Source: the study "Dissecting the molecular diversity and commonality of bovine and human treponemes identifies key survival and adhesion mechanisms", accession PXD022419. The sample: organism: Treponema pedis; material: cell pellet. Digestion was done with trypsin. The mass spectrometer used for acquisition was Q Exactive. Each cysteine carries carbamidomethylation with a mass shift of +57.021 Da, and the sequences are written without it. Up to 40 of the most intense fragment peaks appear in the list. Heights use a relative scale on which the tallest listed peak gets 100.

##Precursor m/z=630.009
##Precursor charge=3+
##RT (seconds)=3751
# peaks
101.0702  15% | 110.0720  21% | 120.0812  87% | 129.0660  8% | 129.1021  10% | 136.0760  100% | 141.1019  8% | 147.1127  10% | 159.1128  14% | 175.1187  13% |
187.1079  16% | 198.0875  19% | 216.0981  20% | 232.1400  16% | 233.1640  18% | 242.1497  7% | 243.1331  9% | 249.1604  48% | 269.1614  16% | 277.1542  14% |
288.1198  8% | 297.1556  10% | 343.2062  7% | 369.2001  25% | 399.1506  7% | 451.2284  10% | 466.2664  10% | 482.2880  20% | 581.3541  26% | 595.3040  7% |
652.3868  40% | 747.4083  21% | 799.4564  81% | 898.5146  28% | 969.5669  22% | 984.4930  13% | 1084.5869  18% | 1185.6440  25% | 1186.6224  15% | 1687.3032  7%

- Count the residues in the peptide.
  Number of residues: 18.

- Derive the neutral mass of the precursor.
  1887.005 Da [(m/z − 1.00728) × 3].

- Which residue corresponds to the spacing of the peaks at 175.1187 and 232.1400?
  The gap comes to 57.0213. The residue that fits is glycine (G), residue mass 57.0215.

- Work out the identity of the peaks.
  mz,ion
175.12,y1
232.14,y2
369.20,y3
482.29,y4
581.35,y5
652.39,y6
799.46,y7
898.51,y8
969.57,y9
1084.59,y10
1185.64,y11
129.07,b2
216.10,b3
198.09,b3-H2O
297.16,b4-H2O
101.07,a2
159.11,internal SV-CO
187.11,internal SV
242.15,internal LQ
288.12,internal TDA
110.07,imm. H
120.08,imm. F

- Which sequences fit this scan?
  AGSVFLQTDAVFAVLHGR [99%]

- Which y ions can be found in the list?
  y1, y2, y3, y4, y5, y6, y7, y8, y9, y10 and y11.

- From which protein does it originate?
  D-alanine--D-alanine ligase (ddl, S5ZV66, Treponema pedis), residues 90 to 107.

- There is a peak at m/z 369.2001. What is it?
  That peak, m/z 369.2001, is y3: the last 3 residues (HGR), charge 1+.